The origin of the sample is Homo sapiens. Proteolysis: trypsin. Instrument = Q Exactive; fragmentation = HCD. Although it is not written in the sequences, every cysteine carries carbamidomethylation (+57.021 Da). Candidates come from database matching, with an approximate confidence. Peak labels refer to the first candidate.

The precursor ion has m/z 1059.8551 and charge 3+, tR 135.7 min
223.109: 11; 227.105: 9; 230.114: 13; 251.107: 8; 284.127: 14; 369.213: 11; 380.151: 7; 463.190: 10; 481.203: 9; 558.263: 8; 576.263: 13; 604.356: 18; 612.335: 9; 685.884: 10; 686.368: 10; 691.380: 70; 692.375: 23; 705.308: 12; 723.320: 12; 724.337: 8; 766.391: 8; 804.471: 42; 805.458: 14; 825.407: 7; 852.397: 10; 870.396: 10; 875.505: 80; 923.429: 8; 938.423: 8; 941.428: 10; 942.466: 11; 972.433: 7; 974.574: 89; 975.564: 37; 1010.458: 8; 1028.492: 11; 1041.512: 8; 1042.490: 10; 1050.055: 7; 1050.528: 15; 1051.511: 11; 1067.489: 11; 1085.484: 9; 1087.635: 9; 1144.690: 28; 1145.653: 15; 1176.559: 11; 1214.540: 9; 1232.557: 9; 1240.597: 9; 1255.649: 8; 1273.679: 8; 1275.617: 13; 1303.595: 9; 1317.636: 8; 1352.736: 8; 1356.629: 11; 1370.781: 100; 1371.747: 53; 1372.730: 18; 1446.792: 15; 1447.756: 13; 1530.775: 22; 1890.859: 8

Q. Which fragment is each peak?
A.
a(2): 223.109
int PE: 227.105
b(2): 251.107
int PEG: 284.127
b(3): 380.151
b(4)-H2O: 463.190
b(4): 481.203
b(5)-H2O: 576.263
y(5): 604.356
y(13)^2+: 685.884
y(6): 691.380
b(6)-H2O: 705.308
b(6): 723.320
y(7): 804.471
b(7)-H2O: 852.397
b(7): 870.396
y(8): 875.505
b(8)-H2O: 923.429
b(8): 941.428
y(9): 974.574
b(9)-H2O: 1010.458
b(10)-H2O: 1067.489
b(10): 1085.484
y(10): 1087.635
y(11): 1144.690
b(11)-H2O: 1214.540
b(11): 1232.557
b(12): 1303.595
y(13)-H2O: 1352.736
y(13): 1370.781
y(14): 1530.775

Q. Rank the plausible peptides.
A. SYETLEFASGFASEQCPEGIVAISTNTLR
Conf.: high

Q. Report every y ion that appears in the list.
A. y5, y6, y7, y8, y9, y10, y11, y13 and y14.